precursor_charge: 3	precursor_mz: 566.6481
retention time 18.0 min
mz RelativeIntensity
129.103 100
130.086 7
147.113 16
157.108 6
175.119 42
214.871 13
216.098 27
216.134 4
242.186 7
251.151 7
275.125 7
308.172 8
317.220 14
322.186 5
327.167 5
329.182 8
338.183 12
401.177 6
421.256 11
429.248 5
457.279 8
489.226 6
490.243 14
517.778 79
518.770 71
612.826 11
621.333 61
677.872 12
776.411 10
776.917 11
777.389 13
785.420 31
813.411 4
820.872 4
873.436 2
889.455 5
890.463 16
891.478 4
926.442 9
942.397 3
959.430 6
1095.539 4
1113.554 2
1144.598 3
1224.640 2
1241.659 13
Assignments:
129.10	y1-H2O+
130.09	y1-NH3+
147.11	y1+
216.13	b2+
327.17	b3-NH3+
329.18	internal SQL
429.25	y4+
457.28	b4+
612.83	y12-NH3++
621.33	y12++
677.87	y13++
776.41	b15++
776.92	y15-NH3++
785.42	y15++
1144.60	y11+
1224.64	y12-NH3+
1241.66	y12+
Rank 1: KSQLPGSESARKPGQK (confidence 0.90)
Modified residues: none | Molecular formula: C71H124N24O24 | Calculated monoisotopic mass: 1696.9220 Da | Precursor mass error: +0.3 ppm | Intensity explained: 43% | Bond coverage: 7 of 15 | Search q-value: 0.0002 | From protein: Hepatoma-derived growth factor-related protein 2 (Hdgfl2, Q3UMU9) | Residues: 411-426 | Species: Mus musculus | Order taken from the database: G6-K12, P13-Q15

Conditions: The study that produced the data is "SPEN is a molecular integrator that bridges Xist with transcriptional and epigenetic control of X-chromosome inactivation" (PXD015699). Sample from Mus musculus. Enzyme: trypsin. Note that the data were acquired on Q Exactive HF-X with HCD fragmentation.